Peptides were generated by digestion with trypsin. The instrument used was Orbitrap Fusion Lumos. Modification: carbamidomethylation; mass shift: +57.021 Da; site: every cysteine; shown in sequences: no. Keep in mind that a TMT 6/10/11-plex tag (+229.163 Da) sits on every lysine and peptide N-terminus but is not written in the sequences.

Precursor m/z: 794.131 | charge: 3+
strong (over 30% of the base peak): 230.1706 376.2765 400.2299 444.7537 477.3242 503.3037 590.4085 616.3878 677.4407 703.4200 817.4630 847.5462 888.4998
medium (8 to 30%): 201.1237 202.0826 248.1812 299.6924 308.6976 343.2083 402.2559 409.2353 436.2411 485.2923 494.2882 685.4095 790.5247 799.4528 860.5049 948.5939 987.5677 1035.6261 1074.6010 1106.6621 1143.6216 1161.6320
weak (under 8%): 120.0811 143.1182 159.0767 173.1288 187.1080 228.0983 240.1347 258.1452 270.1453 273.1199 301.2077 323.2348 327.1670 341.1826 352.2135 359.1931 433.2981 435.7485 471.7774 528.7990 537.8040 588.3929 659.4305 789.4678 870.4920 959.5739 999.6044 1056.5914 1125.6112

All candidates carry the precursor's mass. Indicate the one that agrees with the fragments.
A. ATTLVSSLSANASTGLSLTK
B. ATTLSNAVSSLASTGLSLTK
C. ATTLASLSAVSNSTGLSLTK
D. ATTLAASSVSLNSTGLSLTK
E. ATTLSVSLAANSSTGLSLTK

B, peptide ATTLSNAVSSLASTGLSLTK. Looking at matched b and y ions, we get 13 for A, 19 for B, 12 for C, 12 for D and 13 for E.

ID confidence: 0.99
Ion assignments:
m/z 159.0767: int AS
m/z 173.1288: int LS-CO
m/z 187.1080: int VS
m/z 201.1237: int LS
m/z 202.0826: int SN
m/z 230.1706: intact tag
m/z 240.1347: int AVS-H2O
m/z 258.1452: int AVS
m/z 273.1199: int SNA
m/z 301.2077: b1
m/z 359.1931: int SSLA
m/z 376.2765: y1
m/z 402.2559: b2
m/z 477.3242: y2
m/z 485.2923: b3-H2O
m/z 503.3037: b3
m/z 588.3929: a4
m/z 590.4085: y3
m/z 616.3878: b4
m/z 659.4305: y4-H2O
m/z 677.4407: y4
m/z 685.4095: b5-H2O
m/z 703.4200: b5
m/z 789.4678: a6
m/z 790.5247: y5
m/z 799.4528: b6-H2O
m/z 817.4630: b6
m/z 847.5462: y6
m/z 860.5049: a7
m/z 870.4920: b7-H2O
m/z 888.4998: b7
m/z 948.5939: y7
m/z 959.5739: a8
m/z 987.5677: b8
m/z 1035.6261: y8
m/z 1056.5914: b9-H2O
m/z 1074.6010: b9
m/z 1106.6621: y9
m/z 1143.6216: b10-H2O
m/z 1161.6320: b10